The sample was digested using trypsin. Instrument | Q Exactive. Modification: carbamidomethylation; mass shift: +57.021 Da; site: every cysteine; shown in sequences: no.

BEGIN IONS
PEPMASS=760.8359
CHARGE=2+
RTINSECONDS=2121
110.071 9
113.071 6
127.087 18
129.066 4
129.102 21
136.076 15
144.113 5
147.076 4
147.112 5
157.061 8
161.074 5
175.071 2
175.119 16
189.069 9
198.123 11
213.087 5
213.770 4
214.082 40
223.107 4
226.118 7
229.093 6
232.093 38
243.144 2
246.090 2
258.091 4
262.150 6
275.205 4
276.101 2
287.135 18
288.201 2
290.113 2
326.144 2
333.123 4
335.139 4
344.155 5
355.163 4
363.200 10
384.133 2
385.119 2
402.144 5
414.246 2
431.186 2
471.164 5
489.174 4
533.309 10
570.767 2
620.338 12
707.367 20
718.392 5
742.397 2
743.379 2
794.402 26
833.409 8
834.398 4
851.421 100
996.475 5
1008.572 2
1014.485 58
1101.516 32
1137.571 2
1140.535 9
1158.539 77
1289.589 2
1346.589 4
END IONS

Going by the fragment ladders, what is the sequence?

With m/z 760.8359 and charge 2+, the precursor has a neutral mass of 1519.657 Da.

Start at 19.018 (water plus a proton) and follow the y series from the C-terminus:
y1 175.119: +156.101 = R
y2 262.150: +87.031 = S
y3 363.200: +101.050 = T
y5 533.309: +170.109 = possibly A + V, or G + L/I
y6 620.338: +87.029 = S
y7 707.367: +87.029 = S
y8 794.402: +87.035 = S
y9 851.421: +57.019 = G
y10 1014.485: +163.064 = Y
y11 1101.516: +87.031 = S
y12 1158.539: +57.023 = G
y13 1289.589: +131.050 = M
Last y ion to MH+: 231.08 = possibly A + C(+57.02)

The b ions, taken from the N-terminus, build up from a proton (1.007):
b2 175.071: +174.064 = perhaps S + S
b3 232.093: +57.022 = G

Partial sequence: <174.064>GMGSYGSSS<170.109>TSR.

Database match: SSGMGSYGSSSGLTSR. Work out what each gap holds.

174.064 Da is SS, whose residues add up to 174.064.
170.109 Da is GL, whose residues add up to 170.106.
Total: 1519.657 Da calculated, 1519.657 Da from the precursor.

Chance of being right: 0.99
Interpreted peaks: 136.076 is imm Y; 147.076 is a2; 157.061 is b2-H2O; 161.074 is int GM-CO; 175.071 is b2; 175.119 is y1; 189.069 is int GM; 214.082 is b3-H2O; 232.093 is b3; 246.090 is int GMG; 258.091 is int SGM-H2O; 262.150 is y2; 276.101 is int SGM; 333.123 is int SGMG; 363.200 is y3; 402.144 is b5-H2O; 489.174 is b6-H2O; 533.309 is y5; 570.767 is y12-H2O^2+; 620.338 is y6; 707.367 is y7; 794.402 is y8; 833.409 is y9-H2O; 834.398 is y9-NH3; 851.421 is y9; 996.475 is y10-H2O; 1014.485 is y10; 1101.516 is y11; 1140.535 is y12-H2O; 1158.539 is y12; 1289.589 is y13; 1346.589 is y14